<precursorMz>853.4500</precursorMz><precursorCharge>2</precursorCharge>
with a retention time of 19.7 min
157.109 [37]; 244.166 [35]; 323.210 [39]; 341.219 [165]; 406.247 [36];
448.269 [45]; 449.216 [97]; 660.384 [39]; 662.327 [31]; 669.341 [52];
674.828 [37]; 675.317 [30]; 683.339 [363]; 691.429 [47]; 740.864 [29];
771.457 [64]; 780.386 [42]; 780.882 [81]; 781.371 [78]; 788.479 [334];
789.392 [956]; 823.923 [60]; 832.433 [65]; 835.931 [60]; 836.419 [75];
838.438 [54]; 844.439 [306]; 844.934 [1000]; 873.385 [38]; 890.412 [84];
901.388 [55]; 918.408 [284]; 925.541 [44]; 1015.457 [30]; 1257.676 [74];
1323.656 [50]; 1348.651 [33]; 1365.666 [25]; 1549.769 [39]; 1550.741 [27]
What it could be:
#1 RYESSASHPPPRPPK: 99%
Elemental formula: C75H116N24O22 | Error: +9.3 ppm | Intensity explained: 64% | From protein: Protein THEMIS (THEMIS, Q8N1K5) | Location: 545-559 | Neutral mass: 1704.885 Da
Fragment annotation:
244.166: y2
323.210: y3-H2O
341.219: y3
448.269: internal PPPR
449.216: b3
674.828: b12-NH3^2
683.339: b12^2
691.429: y6
771.457: y7-NH3
780.386: b14^2
788.479: y7
844.439: precursor-H2O^2
844.934: precursor-NH3^2
890.412: a8
901.388: b8-NH3
918.408: b8
925.541: y8
1015.457: b9
1257.676: y12
1348.651: b12-NH3
1365.666: b12
1549.769: y14

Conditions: The sample analysed here came from Homo sapiens. Proteins were digested with trypsin. Precursors were fragmented using HCD.